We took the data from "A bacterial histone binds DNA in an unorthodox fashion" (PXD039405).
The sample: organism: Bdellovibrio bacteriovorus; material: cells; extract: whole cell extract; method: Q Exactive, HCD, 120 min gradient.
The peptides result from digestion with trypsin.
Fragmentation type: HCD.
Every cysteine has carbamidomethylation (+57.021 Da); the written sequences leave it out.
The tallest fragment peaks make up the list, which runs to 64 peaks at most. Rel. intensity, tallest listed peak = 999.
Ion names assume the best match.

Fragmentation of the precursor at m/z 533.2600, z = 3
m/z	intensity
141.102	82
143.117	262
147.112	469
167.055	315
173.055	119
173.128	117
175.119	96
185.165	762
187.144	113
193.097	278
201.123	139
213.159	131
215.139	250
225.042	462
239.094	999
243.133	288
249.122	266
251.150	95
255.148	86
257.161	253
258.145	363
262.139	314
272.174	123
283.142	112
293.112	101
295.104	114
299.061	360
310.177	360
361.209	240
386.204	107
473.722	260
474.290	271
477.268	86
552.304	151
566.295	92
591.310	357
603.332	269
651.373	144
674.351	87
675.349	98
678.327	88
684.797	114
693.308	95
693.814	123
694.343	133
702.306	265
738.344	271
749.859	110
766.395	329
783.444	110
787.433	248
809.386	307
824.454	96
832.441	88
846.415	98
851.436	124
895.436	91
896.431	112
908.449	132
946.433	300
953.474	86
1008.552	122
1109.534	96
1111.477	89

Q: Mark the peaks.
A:
147.112 y1 +K
566.295 y4 +YQQ
694.343 y5 +Q
809.386 y6 +D
946.433 y7 +H
473.722 y7++
693.308 y10++ +EFY
749.859 y11++ +L
213.159 b2 +VL
257.161 y2-H2O
258.145 y2-NH3
386.204 y3-NH3
684.797 y10-NH3++
185.165 a2
693.814 y10++ M+1

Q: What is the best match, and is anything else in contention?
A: VLEFYHDQYQQK
Certainty: 0.99